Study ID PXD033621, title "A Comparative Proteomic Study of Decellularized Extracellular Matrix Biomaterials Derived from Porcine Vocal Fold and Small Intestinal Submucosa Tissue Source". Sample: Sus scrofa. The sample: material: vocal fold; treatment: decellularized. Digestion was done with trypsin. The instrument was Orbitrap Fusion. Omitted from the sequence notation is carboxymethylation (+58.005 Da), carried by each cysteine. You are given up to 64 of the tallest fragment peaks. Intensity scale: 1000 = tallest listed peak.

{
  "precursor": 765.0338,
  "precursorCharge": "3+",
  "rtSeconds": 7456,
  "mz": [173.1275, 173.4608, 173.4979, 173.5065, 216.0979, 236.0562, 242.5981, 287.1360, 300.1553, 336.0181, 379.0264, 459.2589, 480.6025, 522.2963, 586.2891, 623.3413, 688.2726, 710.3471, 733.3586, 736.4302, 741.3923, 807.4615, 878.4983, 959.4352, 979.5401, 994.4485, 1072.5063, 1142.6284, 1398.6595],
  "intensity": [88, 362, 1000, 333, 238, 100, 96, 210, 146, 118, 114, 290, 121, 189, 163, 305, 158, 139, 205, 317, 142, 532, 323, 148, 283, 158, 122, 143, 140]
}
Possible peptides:
1) SQALDAFESSDYTAAITFLDK | 99%
Modified residues: none | Chemical formula: C102H153N23O37 | Calculated monoisotopic mass: 2292.0798 Da | Error: -0.1 ppm | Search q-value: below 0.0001 | Observed mass: 2292.080 Da | Order taken from the database: S1-Q2, L4-A6, E8-D11, F18-K21
What each peak is: 807.4615 [y7], 878.4983 [y8], 736.4302 [y6], 623.3413 [y5], 979.5401 [y9], 216.0979 [b2], 287.1360 [b3], 733.3586 [b7], 522.2963 [y4], 586.2891 [b6], 300.1553 [internal ALD], 1142.6284 [y10]